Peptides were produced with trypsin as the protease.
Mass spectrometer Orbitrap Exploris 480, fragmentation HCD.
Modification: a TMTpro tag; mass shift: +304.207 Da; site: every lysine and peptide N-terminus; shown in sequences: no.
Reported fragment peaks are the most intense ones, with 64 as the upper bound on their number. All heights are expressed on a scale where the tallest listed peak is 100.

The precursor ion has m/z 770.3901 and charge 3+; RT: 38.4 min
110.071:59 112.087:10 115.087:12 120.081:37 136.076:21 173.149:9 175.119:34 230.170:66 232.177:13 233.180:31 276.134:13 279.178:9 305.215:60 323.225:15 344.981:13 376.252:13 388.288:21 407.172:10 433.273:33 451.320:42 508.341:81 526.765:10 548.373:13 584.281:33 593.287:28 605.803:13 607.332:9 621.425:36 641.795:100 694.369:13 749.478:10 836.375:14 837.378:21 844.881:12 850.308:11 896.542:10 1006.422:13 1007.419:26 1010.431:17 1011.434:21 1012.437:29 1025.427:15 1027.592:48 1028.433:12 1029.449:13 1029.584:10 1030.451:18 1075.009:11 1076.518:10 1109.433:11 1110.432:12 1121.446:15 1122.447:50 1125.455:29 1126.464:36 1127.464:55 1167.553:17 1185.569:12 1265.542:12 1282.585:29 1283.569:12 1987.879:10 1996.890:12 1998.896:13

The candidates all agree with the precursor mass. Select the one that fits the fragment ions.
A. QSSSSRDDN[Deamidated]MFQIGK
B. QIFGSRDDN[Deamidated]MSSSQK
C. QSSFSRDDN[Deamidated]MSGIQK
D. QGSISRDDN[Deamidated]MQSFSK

A, namely QSSSSRDDN[Deamidated]MFQIGK. Counting the matched b and y ions gives 14 for A, 2 for B, 4 for C and 2 for D.

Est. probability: 99%
Labelled peaks: b9(2+) = 641.80, y2 = 508.34, tag ion = 305.22, y6 = 1027.59, y1 = 451.32, immonium F = 120.08, y3 = 621.43, b1 = 433.27, b8(2+) = 584.28, b9 = 1282.59, b8 = 1167.55, b4 = 694.37, b12(2+) = 844.88, y4 = 749.48, immonium R-17 = 112.09, int. MFQ = 407.17, b7(2+) = 526.77, b3 = 607.33